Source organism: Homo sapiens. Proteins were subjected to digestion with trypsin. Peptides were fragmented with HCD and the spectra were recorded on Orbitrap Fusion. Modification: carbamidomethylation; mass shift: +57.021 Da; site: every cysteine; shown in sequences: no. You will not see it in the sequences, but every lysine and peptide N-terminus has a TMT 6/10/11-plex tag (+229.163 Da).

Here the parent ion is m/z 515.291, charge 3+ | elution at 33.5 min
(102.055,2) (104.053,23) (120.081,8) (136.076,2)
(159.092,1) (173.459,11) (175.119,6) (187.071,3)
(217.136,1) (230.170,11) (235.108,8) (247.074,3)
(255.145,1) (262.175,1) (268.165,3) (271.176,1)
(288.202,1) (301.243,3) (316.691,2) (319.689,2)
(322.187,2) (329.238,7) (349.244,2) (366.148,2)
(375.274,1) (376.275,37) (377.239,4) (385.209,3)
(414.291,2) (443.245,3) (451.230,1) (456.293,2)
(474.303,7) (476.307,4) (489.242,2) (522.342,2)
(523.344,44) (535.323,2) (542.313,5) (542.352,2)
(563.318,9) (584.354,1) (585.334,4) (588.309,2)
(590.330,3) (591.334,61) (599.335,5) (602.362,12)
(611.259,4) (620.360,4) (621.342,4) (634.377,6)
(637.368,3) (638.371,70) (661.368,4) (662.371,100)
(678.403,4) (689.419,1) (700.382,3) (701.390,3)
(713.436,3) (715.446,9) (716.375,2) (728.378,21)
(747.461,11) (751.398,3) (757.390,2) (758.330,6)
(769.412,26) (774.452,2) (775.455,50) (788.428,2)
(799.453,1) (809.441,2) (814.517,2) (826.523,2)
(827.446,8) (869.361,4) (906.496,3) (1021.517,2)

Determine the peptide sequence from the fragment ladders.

A neutral mass of 1542.851 Da follows from the precursor at m/z 515.291 with charge 3+.

From the C-terminus, the y series, with water plus one proton (19.018) as its origin:
y1 376.275: +357.257 = K(+229.16)
y2 523.344: +147.069 = F
y3 638.371: +115.027 = tentatively D
y4 769.412: +131.041 = M
From the last y ion to the intact peptide (MH+): 774.45 = an unassigned stretch

b-ion series, N-terminus onward, starting at 1.007 (a proton):
b1 329.238: +328.231 = V with the terminal +229.16
b2 476.307: +147.069 = F
b3 591.334: +115.027 = D
b4 662.371: +71.037 = A
b5 775.455: +113.084 = L/I
b6 906.496: +131.041 = M
b7 1021.517: +115.021 = tentatively D
Remaining mass between the last b ion and MH+ - H2O: 504.33 = a gap that fits F + K(+229.16) (order open)

From these steps alone: VFDALM<115.021>FK. L stands for leucine or isoleucine, which have the same mass.

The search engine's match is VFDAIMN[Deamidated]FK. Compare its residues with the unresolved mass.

- N[Deamidated]: calculated 115.027, observed 115.021
The peptide's calculated mass is 1542.852 Da.

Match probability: 99%
Labelled peaks:
b(4) 662.371
y(3) 638.371
b(3) 591.334
b(5) 775.455
y(2) 523.344
y(1) 376.275
y(4) 769.412
imm. M 104.053
a(5) 747.461
cleaved tag 230.170
imm. F 120.081
b(1) 329.238
a(4) 634.377
b(2) 476.307
y(3)-18 620.360
y(3)-17 621.342
internal-MN[Deamidated] 247.074
y(4)^2 385.209
b(6) 906.496
a(1) 301.243
y(4)-18 751.398
internal-DA 187.071
y(3)^2 319.689
b(7) 1021.517
y(2)^2 262.175